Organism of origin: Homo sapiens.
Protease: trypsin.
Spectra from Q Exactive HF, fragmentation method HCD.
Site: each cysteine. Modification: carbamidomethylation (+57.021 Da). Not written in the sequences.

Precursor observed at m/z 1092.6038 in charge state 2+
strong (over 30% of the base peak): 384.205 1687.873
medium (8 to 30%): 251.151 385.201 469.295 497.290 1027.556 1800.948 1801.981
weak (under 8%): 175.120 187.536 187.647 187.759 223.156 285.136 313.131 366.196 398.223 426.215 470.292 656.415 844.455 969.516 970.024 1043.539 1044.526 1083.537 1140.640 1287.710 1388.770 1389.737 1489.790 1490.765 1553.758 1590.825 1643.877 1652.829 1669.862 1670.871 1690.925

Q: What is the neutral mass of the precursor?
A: First m/z − 1.00728, then × 2: 2183.193 Da.

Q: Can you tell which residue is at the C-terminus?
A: It is arginine (R).

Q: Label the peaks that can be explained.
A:
* 175.120 = y1
* 223.156 = internal HL-CO
* 251.151 = internal HL
* 285.136 = internal FH
* 366.196 = b3-H2O
* 384.205 = b3
* 398.223 = internal FHL
* 469.295 = a4
* 497.290 = b4
* 656.415 = y6
* 844.455 = y16²⁺
* 969.516 = y18²⁺
* 970.024 = y18²⁺ isotope
* 1027.556 = y10
* 1140.640 = y11
* 1287.710 = y12
* 1388.770 = y13
* 1489.790 = y14
* 1670.871 = y16-NH3

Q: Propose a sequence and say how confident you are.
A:
#1 VFHLPTTTFIGGQESALPLR	99%

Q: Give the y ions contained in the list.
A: y1, y6, y10, y11, y12, y13, y14, y16 and y18.

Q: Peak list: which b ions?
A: b3 and b4.

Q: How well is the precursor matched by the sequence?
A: The mass error is +8.8 ppm, as the calculated m/z is 1092.5942.

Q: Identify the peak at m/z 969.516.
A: The m/z 969.516 peak is y18²⁺, meaning the last 18 residues (HLPTTTFIGGQESALPLR), charge 2+.